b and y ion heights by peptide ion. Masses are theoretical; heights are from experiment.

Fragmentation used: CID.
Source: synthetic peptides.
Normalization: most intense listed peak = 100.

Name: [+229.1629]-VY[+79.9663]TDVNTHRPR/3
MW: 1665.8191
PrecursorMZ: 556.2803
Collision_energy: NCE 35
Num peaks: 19
175.119 3 y1
214.640 1 y3++
272.172 9 y2
283.169 4 y4++
329.239 1 b1
333.693 6 y5++
390.715 6 y6++
428.273 5 y3
440.249 100 y7++
497.762 2 y8++
548.286 3 y9++
620.284 3 b8++
666.379 2 y5
669.801 2 y10++
698.335 16 b9++
746.861 6 b10++
788.343 63 b4
887.411 4 b5
1001.454 2 b6

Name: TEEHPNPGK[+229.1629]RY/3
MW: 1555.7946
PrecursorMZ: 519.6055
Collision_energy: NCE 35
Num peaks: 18
182.081 1 y1
231.098 7 b2
249.103 7 b4++
348.224 1 y3++
354.651 2 b6++
360.140 2 b3
403.177 1 b7++
425.261 11 y5++
431.688 2 b8++
482.282 6 y6++
497.199 22 b4
530.809 100 y7++
599.338 38 y8++
610.317 2 b9++
663.859 47 y9++
708.295 2 b6
728.381 3 y10++
849.514 2 y5

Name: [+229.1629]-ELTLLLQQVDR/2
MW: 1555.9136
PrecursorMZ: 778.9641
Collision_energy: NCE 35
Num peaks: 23
290.146 2 y2
359.213 64 b1
389.214 4 y3
436.253 1 y7++
472.297 42 b2
492.795 2 y8++
517.273 11 y4
543.319 1 y9++
573.345 50 b3
599.861 1 y10++
645.331 21 y5
686.429 76 b4
758.416 63 y6
799.513 100 b5
871.500 48 y7
912.597 56 b6
984.584 38 y8
1040.655 30 b7
1085.631 53 y9
1168.714 12 b8
1198.715 48 y10
1267.782 7 b9
1382.809 48 b10

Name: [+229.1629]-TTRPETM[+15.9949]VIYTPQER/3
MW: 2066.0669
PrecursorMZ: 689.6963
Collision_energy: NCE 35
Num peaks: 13
407.735 33 b5++
529.273 33 y4
531.776 33 b7++
581.310 33 b8++
630.321 33 y5
637.852 67 b9++
719.384 67 b10++
769.908 100 b11++
793.384 100 y6
882.464 33 b13++
906.468 67 y7
915.510 67 b6
946.985 100 b14++

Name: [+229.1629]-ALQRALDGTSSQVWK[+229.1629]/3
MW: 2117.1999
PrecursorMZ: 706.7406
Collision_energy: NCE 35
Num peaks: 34
301.207 3 b1
349.729 7 b4++
376.276 17 y1
385.248 2 b5++
414.291 3 b2
441.790 5 b6++
499.303 100 b7++
527.814 3 b8++
542.350 4 b3
561.311 3 y8++
562.355 47 y2
578.338 4 b9++
621.854 4 b10++
661.423 18 y3
665.370 8 b11++
675.367 3 y10++
698.451 2 b4
729.399 42 b12++
769.488 3 b5
778.933 31 b13++
789.482 6 y4
852.965 2 y13++
871.973 7 b14++
876.514 6 y5
882.572 3 b6
909.507 6 y14++
963.546 5 y6
997.599 9 b7
1064.594 1 y7
1121.615 43 y8
1155.668 1 b9
1329.732 1 b11
1457.791 1 b12
1556.859 1 b13